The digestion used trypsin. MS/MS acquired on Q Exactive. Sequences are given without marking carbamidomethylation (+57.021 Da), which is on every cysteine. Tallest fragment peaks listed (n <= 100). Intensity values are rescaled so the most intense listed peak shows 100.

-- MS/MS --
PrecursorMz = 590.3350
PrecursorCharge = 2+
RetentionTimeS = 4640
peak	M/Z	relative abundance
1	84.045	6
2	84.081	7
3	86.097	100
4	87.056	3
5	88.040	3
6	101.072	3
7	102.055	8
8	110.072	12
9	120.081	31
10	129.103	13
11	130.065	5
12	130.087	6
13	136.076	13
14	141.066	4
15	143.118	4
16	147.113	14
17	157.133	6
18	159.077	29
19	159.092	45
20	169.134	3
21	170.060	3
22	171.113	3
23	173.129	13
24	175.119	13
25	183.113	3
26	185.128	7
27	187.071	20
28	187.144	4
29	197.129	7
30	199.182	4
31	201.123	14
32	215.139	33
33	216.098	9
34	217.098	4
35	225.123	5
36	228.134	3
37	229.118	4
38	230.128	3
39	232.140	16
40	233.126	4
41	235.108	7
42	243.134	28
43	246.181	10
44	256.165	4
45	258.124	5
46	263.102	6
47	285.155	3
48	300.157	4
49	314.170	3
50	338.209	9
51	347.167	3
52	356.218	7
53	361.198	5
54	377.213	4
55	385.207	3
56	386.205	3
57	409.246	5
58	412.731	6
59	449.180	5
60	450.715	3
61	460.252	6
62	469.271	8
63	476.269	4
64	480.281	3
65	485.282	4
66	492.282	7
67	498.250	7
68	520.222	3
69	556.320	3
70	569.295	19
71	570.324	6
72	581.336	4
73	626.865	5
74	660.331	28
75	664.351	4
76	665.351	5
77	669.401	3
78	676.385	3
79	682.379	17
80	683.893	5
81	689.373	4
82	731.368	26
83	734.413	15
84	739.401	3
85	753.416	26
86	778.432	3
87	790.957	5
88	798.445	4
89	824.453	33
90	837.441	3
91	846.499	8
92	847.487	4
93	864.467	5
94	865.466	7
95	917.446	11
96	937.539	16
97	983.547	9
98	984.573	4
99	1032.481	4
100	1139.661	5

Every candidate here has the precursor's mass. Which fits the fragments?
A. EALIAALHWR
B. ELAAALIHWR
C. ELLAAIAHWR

ELLAAIAHWR, choice C. The b and y ion matches total 7 for A, 8 for B and 12 for C.

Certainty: high, 99%
Assignments: 84.05 -> immonium E-H2O | 86.10 -> immonium L/I | 102.06 -> a1 | 110.07 -> immonium H | 157.13 -> internal LA-CO | 159.09 -> immonium W | 175.12 -> y1 | 185.13 -> internal LA | 215.14 -> a2 | 225.12 -> b2-H2O | 243.13 -> b2 | 256.17 -> internal LAA | 338.21 -> b3-H2O | 356.22 -> b3 | 361.20 -> y2 | 377.21 -> y6++ | 409.25 -> b4-H2O | 412.73 -> y7++ | 469.27 -> y8++ | 480.28 -> b5-H2O | 569.30 -> y4 | 581.34 -> p-H2O++ | 665.35 -> y5-NH3 | 682.38 -> y5 | 753.42 -> y6 | 824.45 -> y7 | 937.54 -> y8
Likely interfering peptide: DALTNIGVHGLTVTEVK (3+), giving 147.11 -> y1 | 187.07 -> b2 | 246.18 -> y2 | 300.16 -> b3 | 476.27 -> y4 | 676.39 -> y6 | 846.50 -> y8 | 983.55 -> y9